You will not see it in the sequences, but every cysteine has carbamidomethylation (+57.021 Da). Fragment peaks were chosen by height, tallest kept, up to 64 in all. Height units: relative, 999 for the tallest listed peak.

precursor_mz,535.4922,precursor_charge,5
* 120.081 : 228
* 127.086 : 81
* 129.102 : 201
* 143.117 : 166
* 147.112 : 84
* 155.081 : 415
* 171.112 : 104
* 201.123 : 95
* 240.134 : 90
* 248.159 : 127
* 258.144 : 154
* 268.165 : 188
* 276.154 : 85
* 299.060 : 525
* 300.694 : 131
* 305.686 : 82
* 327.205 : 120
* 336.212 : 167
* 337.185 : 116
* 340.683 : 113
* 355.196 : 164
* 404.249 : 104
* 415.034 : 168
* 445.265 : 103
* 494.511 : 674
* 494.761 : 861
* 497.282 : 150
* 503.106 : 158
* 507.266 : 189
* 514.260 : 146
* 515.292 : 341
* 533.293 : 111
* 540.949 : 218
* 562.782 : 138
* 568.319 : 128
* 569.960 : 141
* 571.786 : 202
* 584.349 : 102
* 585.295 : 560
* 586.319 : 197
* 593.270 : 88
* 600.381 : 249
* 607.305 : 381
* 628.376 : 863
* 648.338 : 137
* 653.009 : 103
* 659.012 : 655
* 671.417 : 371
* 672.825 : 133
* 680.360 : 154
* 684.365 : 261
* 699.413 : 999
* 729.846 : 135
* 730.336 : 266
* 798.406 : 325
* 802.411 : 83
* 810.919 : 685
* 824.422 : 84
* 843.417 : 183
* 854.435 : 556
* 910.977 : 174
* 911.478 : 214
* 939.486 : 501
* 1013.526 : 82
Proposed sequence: SRGLTLAPGLSPARPLFGSDFEKEK, 99%
PTMs: none | Theoretical neutral mass: 2672.4286 Da | Mass error: -1.5 ppm | Bonds covered: 12 of 24 | Source protein: Interferon regulatory factor 2-binding protein 1 (IRF2BP1, Q8IU81) | Position in protein: 176-200 | Observed mass: 2672.425 Da
Ions assigned: y(1) +K at 147.112 | y(2) +E at 276.154 | y(3) +K at 404.249 | y(4) +E at 533.293 | y(5) +F at 680.360 | y(5)^2+ at 340.683 | y(14)^2+ at 810.919 | y(14)^3+ at 540.949 | y(15)^2+ +S at 854.435 | y(15)^3+ at 569.960 | y(16)^2+ +L at 910.977 | y(17)^2+ +G at 939.486 | y(18)^3+ +P at 659.012 | b(5) at 515.292 | b(6) +L at 628.376 | b(7) +A at 699.413 | y(1)-18 at 129.102 | y(2)-18 at 258.144 | y(14)-17^2+ at 802.411 | b(5)-18 at 497.282 | b(6)-18^2+ at 305.686 | a(6) at 600.381 | a(7) at 671.417 | internal PG-28 at 127.086 | internal GL-28 at 143.117 | internal PG at 155.081 | internal GL at 171.112 | internal LS at 201.123 | internal PGL at 268.165 | internal PGLS at 355.196 | immonium F at 120.081 | y(16)^2+ 13C at 911.478

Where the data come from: Sampled organism(s): Homo sapiens. Peptides were fragmented with HCD.